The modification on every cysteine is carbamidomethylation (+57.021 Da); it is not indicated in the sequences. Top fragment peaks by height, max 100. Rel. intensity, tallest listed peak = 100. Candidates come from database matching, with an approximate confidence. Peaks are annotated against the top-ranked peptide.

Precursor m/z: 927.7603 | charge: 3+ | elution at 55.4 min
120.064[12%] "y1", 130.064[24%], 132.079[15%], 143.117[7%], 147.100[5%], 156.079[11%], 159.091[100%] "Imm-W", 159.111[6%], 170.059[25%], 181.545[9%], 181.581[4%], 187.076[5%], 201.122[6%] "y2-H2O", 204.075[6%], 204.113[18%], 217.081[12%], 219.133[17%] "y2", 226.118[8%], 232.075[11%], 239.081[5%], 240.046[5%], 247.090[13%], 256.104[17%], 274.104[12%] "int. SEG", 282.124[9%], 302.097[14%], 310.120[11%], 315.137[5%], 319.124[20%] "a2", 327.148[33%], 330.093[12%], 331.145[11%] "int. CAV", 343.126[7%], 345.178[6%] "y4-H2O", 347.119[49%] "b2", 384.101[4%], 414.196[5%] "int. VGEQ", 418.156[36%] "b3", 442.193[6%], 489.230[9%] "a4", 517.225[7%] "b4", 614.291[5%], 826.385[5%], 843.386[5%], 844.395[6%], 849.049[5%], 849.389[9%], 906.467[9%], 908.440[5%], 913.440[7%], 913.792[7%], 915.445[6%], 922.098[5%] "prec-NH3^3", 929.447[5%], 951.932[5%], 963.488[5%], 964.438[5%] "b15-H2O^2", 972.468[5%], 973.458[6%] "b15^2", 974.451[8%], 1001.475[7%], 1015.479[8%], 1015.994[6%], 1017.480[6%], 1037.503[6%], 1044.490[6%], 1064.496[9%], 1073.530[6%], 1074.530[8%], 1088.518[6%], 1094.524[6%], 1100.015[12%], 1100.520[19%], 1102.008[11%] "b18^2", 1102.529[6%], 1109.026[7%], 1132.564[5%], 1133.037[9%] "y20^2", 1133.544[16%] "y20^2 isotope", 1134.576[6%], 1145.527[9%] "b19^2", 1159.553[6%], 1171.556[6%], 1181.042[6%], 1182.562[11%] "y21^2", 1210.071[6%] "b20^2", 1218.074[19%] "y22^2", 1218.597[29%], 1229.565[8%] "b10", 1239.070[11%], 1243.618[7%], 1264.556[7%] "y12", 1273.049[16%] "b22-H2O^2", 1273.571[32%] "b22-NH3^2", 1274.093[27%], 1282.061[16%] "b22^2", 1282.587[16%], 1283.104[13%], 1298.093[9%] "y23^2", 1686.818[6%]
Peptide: WCAVGEQELRKCNQWSGLSEGSVT
Reliability: 99%
PTMs: only the fixed ones
Monoisotopic mass: 2780.2646 Da
Precursor error: -2.0 ppm
Share of listed intensity explained: 42%
Bond coverage: 12 of 23
Protein: Lactotransferrin (LTF, P02788)
Neutral mass: 2780.259 Da

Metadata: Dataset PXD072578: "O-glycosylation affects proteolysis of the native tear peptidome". The sample was taken from Homo sapiens. Endogenous (native) tear fluid peptides were profiled to characterise circulating O-glycopeptides and how O-glycan proximity affects proteolytic cleavage. Tear fluid from two individual donors and one pooled sample was analysed label-free without enzymatic digestion. Measurement was carried out with no protease digestion. Spectra were recorded on Orbitrap Eclipse using HCD fragmentation.